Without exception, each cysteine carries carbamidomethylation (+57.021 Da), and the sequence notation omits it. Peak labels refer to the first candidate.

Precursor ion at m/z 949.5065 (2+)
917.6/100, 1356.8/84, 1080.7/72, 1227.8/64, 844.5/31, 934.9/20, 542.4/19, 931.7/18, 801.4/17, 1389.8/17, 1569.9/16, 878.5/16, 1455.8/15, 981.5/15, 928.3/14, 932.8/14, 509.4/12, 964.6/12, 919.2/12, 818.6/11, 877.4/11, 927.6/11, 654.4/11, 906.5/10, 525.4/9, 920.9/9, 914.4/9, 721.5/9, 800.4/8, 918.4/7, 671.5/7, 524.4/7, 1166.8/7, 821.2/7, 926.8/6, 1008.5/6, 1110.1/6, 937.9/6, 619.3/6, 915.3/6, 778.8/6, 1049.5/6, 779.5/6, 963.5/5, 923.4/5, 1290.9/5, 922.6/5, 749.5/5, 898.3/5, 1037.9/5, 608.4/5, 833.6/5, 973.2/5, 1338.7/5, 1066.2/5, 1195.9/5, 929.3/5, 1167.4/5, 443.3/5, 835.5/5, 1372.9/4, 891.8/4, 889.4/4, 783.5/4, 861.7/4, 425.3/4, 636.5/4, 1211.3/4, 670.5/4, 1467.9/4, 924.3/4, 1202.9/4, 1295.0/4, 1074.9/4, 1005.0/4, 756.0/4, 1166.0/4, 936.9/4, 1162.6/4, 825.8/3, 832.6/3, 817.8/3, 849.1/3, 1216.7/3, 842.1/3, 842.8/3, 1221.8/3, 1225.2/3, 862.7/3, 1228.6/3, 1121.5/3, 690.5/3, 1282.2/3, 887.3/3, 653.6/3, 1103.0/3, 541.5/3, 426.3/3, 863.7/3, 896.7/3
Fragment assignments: none
Top hit: no peptide assigned
Measured neutral mass: 1896.998 Da

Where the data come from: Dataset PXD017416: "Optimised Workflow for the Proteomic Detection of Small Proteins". In terms of species, the sample is from Bacillus subtilis subsp. subtilis str. 168. Recorded for this sample: strain: 168 trp+; material: cells; extract: Lys-C digest; method: LTQ Orbitrap Elite, CID. Precursor fragmentation: CID. Fragment masses are of low resolution, good to about 0.5 m/z.